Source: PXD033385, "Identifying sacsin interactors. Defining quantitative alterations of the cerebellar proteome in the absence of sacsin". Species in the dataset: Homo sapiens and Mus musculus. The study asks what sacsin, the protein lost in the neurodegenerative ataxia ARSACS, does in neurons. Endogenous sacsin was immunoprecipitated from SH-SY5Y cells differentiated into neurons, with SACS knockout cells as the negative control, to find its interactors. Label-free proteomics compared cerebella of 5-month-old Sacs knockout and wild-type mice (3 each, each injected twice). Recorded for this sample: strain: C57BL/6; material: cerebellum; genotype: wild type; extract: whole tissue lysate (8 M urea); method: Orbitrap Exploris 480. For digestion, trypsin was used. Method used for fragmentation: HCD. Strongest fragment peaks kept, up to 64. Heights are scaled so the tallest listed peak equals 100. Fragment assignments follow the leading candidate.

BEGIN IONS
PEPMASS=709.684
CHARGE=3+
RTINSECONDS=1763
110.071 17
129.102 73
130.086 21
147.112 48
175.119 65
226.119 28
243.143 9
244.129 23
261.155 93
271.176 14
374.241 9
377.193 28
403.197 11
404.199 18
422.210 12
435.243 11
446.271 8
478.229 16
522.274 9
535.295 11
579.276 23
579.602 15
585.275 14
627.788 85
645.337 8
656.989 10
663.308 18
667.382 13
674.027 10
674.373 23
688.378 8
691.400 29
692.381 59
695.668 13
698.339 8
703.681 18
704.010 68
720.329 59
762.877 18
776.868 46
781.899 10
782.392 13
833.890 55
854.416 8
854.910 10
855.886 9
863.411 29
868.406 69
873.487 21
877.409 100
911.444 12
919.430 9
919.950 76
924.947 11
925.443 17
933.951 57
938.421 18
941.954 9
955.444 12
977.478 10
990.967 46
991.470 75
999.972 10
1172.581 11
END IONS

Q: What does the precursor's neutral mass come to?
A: Result 2126.030 Da; calc: (m/z − 1.00728) × 3.

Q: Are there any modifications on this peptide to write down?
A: None.

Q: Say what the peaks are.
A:
- y1 +K, 147.112
- y2 +N, 261.155
- y3 +I, 374.241
- y8, 873.487
- y11 +PSD, 1172.581
- b6^2, 377.193
- b8 +AM, 955.444
- b8^2, 478.229
- b11^2 +PSD, 627.788
- b12^2 +A, 663.308
- b13^2 +N, 720.329
- b14^2 +L, 776.868
- b15^2 +N, 833.890
- b16^2 +S, 877.409
- b17^2 +I, 933.951
- b18^2 +N, 990.967
- y1-H2O, 129.102
- y1-NH3, 130.086
- y2-H2O, 243.143
- y2-NH3, 244.129
- b7-NH3^2, 404.199
- b8-NH3, 938.421
- b16-H2O^2, 868.406
- b17-H2O^2, 924.947
- b17-NH3^2, 925.443
- precursor-H2O^3, 703.681
- precursor-NH3^3, 704.010
- b18^2 13C, 991.470

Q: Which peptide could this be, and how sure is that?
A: MPPRRDAMPSDANLNSINK
Match probability: 99%

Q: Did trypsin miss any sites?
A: 2, after R4 and R5.

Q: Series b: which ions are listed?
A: b6, b8, b11, b12, b13, b14, b15, b16, b17 and b18.

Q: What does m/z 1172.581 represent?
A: You are looking at y11 at m/z 1172.581, which corresponds to the last 11 residues (PSDANLNSINK), charge 1+.